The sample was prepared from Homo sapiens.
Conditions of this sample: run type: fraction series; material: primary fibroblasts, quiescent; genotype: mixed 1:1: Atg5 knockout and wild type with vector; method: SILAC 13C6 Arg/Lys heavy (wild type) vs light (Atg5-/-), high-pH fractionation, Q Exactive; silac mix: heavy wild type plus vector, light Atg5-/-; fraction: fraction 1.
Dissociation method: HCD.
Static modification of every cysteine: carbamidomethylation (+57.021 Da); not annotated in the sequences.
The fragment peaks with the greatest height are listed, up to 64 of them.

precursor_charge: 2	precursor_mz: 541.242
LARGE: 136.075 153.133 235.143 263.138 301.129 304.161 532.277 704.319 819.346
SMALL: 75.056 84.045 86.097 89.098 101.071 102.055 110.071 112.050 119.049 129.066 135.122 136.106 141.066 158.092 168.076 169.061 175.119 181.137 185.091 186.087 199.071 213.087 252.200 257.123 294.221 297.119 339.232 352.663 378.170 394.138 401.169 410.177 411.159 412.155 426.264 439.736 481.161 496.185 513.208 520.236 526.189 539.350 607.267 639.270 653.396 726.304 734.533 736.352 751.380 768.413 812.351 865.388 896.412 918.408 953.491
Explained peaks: 175.119 = y1 +R, 304.161 = y2 +E, 520.236 = y4 +TD, 607.267 = y5 +S, 704.319 = y6 +P, 352.663 = y6²⁺, 819.346 = y7 +D, 410.177 = y7²⁺, 918.408 = y8 +V, 263.138 = b2 +YV, 158.092 = y1-NH3, 401.169 = y7-H2O²⁺, 235.143 = a2, 185.091 = internal PS, 213.087 = internal DP, 84.045 = immonium E-H2O, 102.055 = immonium E, 136.075 = immonium Y
Suggested sequence: YVDPSTDER
Chance of being right: 0.99
Other contenders: -
Modifications: none
Elemental formula: C45H68N12O19
Monoisotopic mass: 1080.4724 Da
Bonds covered: 7 of 8
Source protein: Plectin (PLEC, Q15149)
Observed mass: 1080.469 Da
Stretches of unproven order: T6-D7